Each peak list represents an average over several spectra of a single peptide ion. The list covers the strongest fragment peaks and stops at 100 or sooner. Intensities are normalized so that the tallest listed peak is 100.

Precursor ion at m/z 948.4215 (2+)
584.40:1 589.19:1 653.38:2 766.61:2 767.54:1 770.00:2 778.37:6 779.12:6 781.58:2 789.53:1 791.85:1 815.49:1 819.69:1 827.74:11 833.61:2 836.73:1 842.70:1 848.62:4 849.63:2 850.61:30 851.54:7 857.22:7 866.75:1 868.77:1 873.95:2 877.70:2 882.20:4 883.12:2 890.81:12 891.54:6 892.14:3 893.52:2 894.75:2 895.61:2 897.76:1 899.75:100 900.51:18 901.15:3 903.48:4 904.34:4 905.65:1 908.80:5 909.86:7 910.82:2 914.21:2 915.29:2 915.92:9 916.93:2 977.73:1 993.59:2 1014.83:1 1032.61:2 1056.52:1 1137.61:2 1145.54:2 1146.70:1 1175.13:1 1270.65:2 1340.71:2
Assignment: IEARNS(+79.97)LENYC(+57.02)YGVK [firm, 99%]
Modifications: phosphorylation on S6 and carbamidomethylation on C11
Chemical formula: C78H123N22O29PS
Share of listed intensity explained: 43%
What each peak is: 653.38: b6-H3PO4, 766.61: b7-H3PO4, 827.74: y13^2, 892.14: y14^2, 895.61: b8-H3PO4, 899.75: precursor-H3PO4^2, 903.48: y7, 993.59: b8, 1032.61: y8, 1145.54: y9, 1146.70: y9 iso1

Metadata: The sample under study is from Plasmodium falciparum. The technique used to fragment the peptides was CID. Fragments were measured at unit resolution, so match them within 0.5 m/z.